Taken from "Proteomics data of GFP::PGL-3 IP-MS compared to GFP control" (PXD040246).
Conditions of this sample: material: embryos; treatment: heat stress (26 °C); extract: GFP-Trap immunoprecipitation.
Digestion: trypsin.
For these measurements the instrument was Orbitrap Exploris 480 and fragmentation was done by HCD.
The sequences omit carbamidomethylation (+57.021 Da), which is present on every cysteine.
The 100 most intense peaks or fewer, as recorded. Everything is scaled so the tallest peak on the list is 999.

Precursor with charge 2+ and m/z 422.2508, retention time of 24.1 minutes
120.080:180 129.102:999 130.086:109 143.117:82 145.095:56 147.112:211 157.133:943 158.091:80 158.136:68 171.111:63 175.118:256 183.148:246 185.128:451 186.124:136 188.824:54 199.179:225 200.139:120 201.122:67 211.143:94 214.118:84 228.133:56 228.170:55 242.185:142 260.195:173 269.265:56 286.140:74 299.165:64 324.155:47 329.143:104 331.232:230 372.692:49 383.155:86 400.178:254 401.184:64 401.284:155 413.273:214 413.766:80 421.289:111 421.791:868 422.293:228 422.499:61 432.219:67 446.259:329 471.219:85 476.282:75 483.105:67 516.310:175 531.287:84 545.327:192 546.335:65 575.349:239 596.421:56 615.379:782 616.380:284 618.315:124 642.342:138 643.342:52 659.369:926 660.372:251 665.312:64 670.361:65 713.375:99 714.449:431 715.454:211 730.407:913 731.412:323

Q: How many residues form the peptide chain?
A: It contains 8 residues.

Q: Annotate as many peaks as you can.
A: 147.112 (y1 +K), 260.195 (y2 +L), 331.232 (y3 +A), 446.259 (y4 +D), 545.327 (y5 +V), 659.369 (y6 +N), 730.407 (y7 +A), 185.128 (b2 +LA), 129.102 (y1-18), 130.086 (y1-17), 242.185 (y2-18), 642.342 (y6-17), 713.375 (y7-17), 157.133 (a2), 186.124 (int. NV-28), 214.118 (int. NV), 286.140 (int. VDA), 329.143 (int. NVD), 400.178 (int. ANVD), 158.136 (a2 isotope), 401.184 (int. ANVD isotope), 546.335 (y5 isotope), 643.342 (y6-17 isotope), 660.372 (y6 isotope), 731.412 (y7 isotope)

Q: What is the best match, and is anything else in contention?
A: LANVDALK
Confidence in the match: 0.99

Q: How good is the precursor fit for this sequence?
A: +1.0 ppm, based on a calculated m/z of 422.2504.

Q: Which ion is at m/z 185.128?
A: At m/z 185.128 the ion is b2, which denotes the first 2 residues (LA), charge 1+.

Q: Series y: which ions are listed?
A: y1, y2, y3, y4, y5, y6 and y7.